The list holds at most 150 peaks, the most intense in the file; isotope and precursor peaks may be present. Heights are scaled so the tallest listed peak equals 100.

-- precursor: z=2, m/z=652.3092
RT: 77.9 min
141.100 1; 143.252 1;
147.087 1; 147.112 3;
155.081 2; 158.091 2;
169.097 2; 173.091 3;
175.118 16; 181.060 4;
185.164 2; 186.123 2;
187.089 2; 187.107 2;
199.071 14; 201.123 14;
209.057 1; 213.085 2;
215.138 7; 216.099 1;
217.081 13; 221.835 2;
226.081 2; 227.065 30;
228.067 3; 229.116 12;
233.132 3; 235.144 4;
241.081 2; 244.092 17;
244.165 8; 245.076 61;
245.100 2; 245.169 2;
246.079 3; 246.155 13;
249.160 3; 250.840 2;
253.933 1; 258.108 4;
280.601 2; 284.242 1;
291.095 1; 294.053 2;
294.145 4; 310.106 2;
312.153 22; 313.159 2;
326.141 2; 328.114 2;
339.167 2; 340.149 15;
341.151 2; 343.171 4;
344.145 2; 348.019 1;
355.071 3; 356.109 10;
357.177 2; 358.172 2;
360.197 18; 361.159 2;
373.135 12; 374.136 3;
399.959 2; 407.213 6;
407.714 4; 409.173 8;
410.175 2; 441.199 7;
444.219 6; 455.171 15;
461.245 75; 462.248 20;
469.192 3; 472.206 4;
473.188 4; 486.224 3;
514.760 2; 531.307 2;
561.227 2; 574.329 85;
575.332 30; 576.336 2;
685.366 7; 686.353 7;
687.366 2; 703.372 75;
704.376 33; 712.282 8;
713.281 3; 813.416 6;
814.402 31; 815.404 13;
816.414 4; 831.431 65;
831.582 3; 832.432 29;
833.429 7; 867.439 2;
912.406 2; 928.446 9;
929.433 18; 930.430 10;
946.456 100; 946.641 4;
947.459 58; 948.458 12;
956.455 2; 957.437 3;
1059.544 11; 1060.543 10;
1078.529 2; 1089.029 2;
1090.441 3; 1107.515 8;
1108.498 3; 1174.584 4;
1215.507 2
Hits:
- EDIDQEITNAR (secure, 99%)
Formula: C52H86N16O23; Calculated mass: 1302.6052 Da; Share of listed intensity explained: 81%; From protein: Uncharacterized protein (B9G79_09075, A0A1Z3NDC5); Location: 41-51; Measured neutral mass: 1302.604 Da; Order not shown by the fragments: E1-D2
Annotation:
175.118: y1
246.155: y2
360.197: y3
461.245: y4
574.329: y5
703.372: y6
831.431: y7
946.456: y8
1059.544: y9
245.076: b2
473.188: b4
158.091: y1-NH3
343.171: y3-NH3
444.219: y4-NH3
685.366: y6-H2O
813.416: y7-H2O
814.402: y7-NH3
407.213: y7-H2O^2
928.446: y8-H2O
929.433: y8-NH3
227.065: b2-H2O
340.149: b3-H2O
712.282: b6-H2O
217.081: a2
201.123: internal-DI-CO
215.138: internal-IT
216.099: internal-TN
229.116: internal-DI
244.092: internal-DQ
258.108: internal-QE
344.145: internal-DID
357.177: internal-IDQ
373.135: internal-DQE
472.206: internal-DIDQ
228.067: b2-H2O iso1
246.079: b2 iso1
341.151: b3-H2O iso1
374.136: internal-DQE iso1
407.714: y7-H2O^2 iso1
462.248: y4 iso1
575.332: y5 iso1
576.336: y5 iso2
704.376: y6 iso1
713.281: b6-H2O iso1
815.404: y7-NH3 iso1
816.414: y7-NH3 iso2
832.432: y7 iso1
833.429: y7 iso2
930.430: y8-NH3 iso1
947.459: y8 iso1
948.458: y8 iso2
1060.543: y9 iso1

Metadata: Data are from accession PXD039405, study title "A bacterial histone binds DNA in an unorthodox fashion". Experimental condition: organism: Bdellovibrio bacteriovorus; material: cells; extract: whole cell extract; method: Q Exactive, HCD, 120 min gradient. Proteins were subjected to digestion with trypsin. Fragmentation technique: HCD.